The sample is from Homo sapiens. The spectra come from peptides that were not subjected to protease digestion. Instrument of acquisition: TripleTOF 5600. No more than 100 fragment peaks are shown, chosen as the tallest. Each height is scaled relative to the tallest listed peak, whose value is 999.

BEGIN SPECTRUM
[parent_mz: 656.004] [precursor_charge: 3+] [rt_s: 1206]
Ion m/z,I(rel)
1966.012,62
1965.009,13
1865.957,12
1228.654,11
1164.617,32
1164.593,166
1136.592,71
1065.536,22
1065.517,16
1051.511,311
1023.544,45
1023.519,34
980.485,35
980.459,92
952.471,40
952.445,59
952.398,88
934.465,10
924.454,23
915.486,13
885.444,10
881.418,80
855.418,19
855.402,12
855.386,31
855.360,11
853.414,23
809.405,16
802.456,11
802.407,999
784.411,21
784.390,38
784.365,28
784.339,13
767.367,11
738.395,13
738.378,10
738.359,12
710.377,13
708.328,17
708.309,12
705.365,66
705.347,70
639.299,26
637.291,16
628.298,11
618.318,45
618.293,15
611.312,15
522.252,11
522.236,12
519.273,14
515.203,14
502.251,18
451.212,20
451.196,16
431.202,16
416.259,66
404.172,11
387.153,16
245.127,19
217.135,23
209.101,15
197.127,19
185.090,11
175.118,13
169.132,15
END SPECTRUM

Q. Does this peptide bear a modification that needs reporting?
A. Nope.

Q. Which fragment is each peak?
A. y1 (175.12); y3 (416.26); y5 (618.32); y6 (705.35); y7 (802.41); y8 (915.49); y16++ (885.44); b2 (197.13); b6 (738.38); b7 (809.41); b9 (980.49); b10 (1051.51); b11 (1164.59); y7-H2O (784.39); b15-NH3++ (767.37); a2 (169.13); a6 (710.38); a9 (952.47); a10 (1023.52); a11 (1136.59); PS internal (185.09); AH internal (209.10); PF-CO internal (217.14); PF internal (245.13); PFWAH internal (639.30)

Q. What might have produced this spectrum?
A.
1. VPFWAHAGNAIPSSDQIR, probability 0.99

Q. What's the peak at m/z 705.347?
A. The signal at m/z 705.347 is annotated y6: the last 6 residues (SSDQIR), charge 1+.

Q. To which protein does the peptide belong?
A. Protein ERGIC-53 (LMAN1, P49257), residues 64 to 81.